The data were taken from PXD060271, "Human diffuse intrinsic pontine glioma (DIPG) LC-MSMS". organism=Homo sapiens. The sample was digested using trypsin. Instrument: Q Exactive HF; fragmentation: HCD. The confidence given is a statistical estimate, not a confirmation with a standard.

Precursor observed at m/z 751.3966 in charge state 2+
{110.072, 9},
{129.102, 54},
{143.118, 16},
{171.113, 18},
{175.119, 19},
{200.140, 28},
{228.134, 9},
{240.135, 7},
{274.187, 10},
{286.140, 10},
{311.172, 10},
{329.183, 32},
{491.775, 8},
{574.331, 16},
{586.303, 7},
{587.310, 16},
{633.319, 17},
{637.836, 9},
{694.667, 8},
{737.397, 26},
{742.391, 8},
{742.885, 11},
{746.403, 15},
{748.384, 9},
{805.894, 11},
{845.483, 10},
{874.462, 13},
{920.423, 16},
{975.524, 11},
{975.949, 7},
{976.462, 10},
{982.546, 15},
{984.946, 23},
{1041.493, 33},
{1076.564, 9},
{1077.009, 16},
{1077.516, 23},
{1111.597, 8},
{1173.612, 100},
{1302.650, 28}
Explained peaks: 175.119 -> y1, 274.187 -> y2, 633.319 -> y5, 746.403 -> y6, 874.462 -> y7, 1076.564 -> y9, 1173.612 -> y10, 587.310 -> y10++, 1302.650 -> y11, 200.140 -> b2, 329.183 -> b3, 311.172 -> b3-H2O, 742.391 -> precursor-H2O++, 742.885 -> precursor-NH3++
Peptide call: AKEPTTQITEEVR
Conf.: 99%
Calculated mass: 1500.7784 Da; Precursor mass error: +0.2 ppm; Explained intensity: 45%; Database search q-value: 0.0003; From protein: Inositol 1,4,5-trisphosphate-gated calcium channel ITPR1 (ITPR1, Q14643); Protein positions: 1909-1921; Protein's organism: Homo sapiens